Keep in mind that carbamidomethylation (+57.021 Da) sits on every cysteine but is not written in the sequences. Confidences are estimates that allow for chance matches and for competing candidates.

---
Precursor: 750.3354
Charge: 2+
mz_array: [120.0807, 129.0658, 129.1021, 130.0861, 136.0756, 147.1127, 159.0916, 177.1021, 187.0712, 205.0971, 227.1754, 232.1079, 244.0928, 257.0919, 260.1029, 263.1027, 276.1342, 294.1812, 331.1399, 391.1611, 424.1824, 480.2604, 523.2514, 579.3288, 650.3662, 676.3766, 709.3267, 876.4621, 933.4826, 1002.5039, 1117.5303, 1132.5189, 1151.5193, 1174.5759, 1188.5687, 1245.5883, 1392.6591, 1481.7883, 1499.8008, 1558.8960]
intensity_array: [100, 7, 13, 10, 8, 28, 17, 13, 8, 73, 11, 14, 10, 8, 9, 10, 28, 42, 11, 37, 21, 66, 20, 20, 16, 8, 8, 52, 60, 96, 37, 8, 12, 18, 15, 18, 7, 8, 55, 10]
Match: no peptide assigned
Measured neutral mass: 1498.656 Da

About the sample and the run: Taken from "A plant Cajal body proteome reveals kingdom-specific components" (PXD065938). The material is from Nicotiana benthamiana. The study isolates plant Cajal bodies from Nicotiana benthamiana leaves by fluorescence-activated nuclei and particle sorting of coilin-GFP-labelled particles and profiles them by label-free proteomics against nuclear input and negative-control samples. TurboID proximity labelling with Cajal body proteins as baits, against free TurboID, complements the isolated proteome. The deposited runs are search-engine peak list partitions, each pooling spectra from all samples of one experiment. enzyme=trypsin. Where isotope peaks gave a fragment's charge, it was converted to its singly charged m/z.